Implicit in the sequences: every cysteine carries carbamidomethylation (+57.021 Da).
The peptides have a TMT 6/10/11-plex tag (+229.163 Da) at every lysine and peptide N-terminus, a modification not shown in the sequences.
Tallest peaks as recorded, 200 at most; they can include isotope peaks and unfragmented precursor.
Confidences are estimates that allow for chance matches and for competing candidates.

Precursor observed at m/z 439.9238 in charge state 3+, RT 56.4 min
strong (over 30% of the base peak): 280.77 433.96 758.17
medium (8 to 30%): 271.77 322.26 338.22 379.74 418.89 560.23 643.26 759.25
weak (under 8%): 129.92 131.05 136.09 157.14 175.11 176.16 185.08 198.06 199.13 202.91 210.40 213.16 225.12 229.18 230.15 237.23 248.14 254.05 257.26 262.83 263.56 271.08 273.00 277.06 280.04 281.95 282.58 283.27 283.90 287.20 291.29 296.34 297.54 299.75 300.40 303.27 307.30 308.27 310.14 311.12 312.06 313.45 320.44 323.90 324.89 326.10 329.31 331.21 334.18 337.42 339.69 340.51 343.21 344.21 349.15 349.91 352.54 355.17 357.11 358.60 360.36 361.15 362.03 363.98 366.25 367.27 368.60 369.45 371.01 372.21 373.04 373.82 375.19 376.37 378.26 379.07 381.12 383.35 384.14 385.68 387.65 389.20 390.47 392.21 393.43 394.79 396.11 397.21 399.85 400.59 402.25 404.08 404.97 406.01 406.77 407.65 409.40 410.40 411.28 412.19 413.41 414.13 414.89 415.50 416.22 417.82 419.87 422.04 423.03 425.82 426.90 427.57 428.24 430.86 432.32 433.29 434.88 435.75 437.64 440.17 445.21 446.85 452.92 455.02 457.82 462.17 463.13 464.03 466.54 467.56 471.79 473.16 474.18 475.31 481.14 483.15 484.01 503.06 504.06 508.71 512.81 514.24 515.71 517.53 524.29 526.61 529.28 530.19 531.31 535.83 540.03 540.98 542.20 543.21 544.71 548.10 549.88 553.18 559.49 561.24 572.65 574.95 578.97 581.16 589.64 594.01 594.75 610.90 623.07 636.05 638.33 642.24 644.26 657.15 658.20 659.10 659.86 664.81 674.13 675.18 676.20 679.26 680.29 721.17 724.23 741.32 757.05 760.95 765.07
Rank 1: NWLDPSK - firm
Monoisotopic mass: 1316.7494 Da
Precursor mass error: +0.1 ppm
Share of listed intensity explained: 83%
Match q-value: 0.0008
Source protein: Band 4.1-like protein 1 (Epb41l1, Q9Z2H5)
Position in protein: 150-156
Neutral mass: 1316.750 Da
Order not shown by the fragments: N1-W2
Assigned peaks: 280.77 -> y3 2+, 322.26 -> b3 2+, 329.31 -> y4-H2O 2+, 338.22 -> y4 2+, 376.37 -> y1, 379.74 -> b4 2+, 428.24 -> b5 2+, 433.96 -> parent-H2O 3+, 463.13 -> y2, 464.03 -> y2 iso1, 471.79 -> b6 2+, 530.19 -> b2, 531.31 -> b2 iso1, 542.20 -> y3-H2O, 543.21 -> y3-H2O iso1, 560.23 -> y3, 561.24 -> y3 iso1, 643.26 -> b3, 644.26 -> b3 iso1, 675.18 -> y4, 676.20 -> y4 iso1, 758.17 -> b4, 759.25 -> b4 iso1

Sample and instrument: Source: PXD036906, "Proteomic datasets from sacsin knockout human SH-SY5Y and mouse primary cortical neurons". Sample from Mus musculus. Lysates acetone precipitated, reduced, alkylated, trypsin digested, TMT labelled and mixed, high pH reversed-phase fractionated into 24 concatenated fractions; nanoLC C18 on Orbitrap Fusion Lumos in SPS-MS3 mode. Proteolysis: trypsin. Fragmentation was done with CID. Low-resolution MS/MS; allow 0.5 m/z on fragment masses.